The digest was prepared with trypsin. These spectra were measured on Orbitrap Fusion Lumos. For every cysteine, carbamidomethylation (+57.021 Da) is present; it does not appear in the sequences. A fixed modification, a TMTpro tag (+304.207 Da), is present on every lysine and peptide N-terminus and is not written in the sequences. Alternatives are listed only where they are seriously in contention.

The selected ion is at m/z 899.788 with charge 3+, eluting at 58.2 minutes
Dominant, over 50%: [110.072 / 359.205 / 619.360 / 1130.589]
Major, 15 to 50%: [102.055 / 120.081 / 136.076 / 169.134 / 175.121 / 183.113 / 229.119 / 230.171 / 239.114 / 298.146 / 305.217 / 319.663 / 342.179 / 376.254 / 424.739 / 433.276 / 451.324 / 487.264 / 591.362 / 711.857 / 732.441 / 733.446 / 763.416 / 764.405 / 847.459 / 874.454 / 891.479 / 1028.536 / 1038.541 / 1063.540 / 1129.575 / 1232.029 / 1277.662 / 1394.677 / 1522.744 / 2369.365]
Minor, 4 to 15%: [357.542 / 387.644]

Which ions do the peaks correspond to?
102.055	imm. E
110.072	imm. H
120.081	imm. F
136.076	imm. Y
175.121	y1
229.119	LD internal
239.114	TH internal
305.217	cleaved tag
342.179	y3-NH3
359.205	y3
376.254	b1
433.276	b2
487.264	y4
591.362	a3
619.360	b3
732.441	b4
763.416	y6
847.459	b5
874.454	y7-NH3
891.479	y7
1028.536	y8
1063.540	b7
1129.575	y9

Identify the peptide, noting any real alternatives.
1. AGWLDSELNMFTHQYLQPSR (prob. 0.99)